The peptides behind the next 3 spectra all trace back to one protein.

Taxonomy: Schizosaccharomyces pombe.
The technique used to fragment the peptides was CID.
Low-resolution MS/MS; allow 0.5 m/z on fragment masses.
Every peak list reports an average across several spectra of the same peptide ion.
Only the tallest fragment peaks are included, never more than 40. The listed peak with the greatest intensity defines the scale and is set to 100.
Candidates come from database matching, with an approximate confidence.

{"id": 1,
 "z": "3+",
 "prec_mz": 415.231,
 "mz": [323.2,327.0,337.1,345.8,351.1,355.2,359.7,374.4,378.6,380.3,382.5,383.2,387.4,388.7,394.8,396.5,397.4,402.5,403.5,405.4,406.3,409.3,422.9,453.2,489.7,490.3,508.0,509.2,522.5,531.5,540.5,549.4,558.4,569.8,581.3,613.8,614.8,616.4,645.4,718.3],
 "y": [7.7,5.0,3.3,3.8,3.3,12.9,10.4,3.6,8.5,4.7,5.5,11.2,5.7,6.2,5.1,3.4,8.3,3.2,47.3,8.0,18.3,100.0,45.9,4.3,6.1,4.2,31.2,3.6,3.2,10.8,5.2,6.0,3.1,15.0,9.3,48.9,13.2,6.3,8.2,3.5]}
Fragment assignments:
* 645.4 = y5
* 323.2 = y5²⁺
* 387.4 = y6²⁺
* 422.9 = y7²⁺
* 508.0 = y9²⁺
* 558.4 = y10²⁺
* 383.2 = b4-NH3
* 581.3 = b6-H2O
* 359.7 = b7-H2O²⁺
* 409.3 = p-H2O³⁺
Peptide: QTGIAQHIFTK, 99%

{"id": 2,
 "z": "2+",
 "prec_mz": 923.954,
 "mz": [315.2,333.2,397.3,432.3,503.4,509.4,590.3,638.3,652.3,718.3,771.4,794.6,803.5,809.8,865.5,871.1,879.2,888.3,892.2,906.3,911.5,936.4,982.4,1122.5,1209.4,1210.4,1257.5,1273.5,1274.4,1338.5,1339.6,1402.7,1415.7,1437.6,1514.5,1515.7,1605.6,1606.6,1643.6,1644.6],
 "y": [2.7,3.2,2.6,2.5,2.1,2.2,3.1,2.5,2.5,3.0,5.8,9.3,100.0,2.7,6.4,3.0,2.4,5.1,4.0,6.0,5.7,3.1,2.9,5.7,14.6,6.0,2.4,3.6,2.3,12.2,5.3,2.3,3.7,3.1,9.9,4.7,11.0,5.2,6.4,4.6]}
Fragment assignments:
* 333.2 = y3
* 432.3 = y4
* 503.4 = y5
* 590.3 = y6
* 718.3 = y7
* 865.5 = y8
* 936.4 = y9
* 1122.5 = y10
* 1209.4 = y11
* 1338.5 = y12
* 1437.6 = y13
* 1605.6 = y15
* 803.5 = y15²⁺
* 509.4 = b5
* 638.3 = b6
* 911.5 = b8
* 982.4 = b9
* 1257.5 = b11
* 1415.7 = b13
* 1514.5 = b14
* 1643.6 = b15
* 315.2 = y3-H2O
* 794.6 = y15-H2O²⁺
* 1210.4 = y11+i
* 1339.6 = y12+i
* 1515.7 = b14+i
* 1606.6 = y15+i
* 1644.6 = b15+i
Peptide: LQPAVESWAM[+15.9949]QSAVEGK, 99%

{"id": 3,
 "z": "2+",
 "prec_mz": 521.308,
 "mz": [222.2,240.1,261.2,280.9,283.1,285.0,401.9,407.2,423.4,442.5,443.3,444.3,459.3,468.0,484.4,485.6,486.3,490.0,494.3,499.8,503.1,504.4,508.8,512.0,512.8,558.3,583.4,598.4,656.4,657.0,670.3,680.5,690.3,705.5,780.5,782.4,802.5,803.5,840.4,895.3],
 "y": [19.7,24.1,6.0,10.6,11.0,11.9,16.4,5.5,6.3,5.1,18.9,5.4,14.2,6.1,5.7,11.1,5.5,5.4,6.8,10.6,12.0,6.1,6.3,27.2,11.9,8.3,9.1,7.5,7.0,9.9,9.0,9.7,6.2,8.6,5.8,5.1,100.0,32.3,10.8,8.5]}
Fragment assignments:
* 459.3 = y4
* 558.3 = y5
* 705.5 = y6
* 802.5 = y7
* 401.9 = y7²⁺
* 240.1 = b2
* 484.4 = b4
* 583.4 = b5
* 782.4 = b7
* 895.3 = b8
* 222.2 = b2-H2O
* 803.5 = y7+i
Peptide: Q[-17.0265]KPFVQALK, 99%

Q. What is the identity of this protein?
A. Probable methionine--tRNA ligase, cytoplasmic (rar1, Q9UUF2).

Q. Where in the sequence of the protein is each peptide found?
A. QKPFVQALK (165-173), QTGIAQHIFTK (320-330), LQPAVESWAMQSAVEGK (415-431).

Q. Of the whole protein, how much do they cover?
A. Of 782 residues, they cover 37 (5%).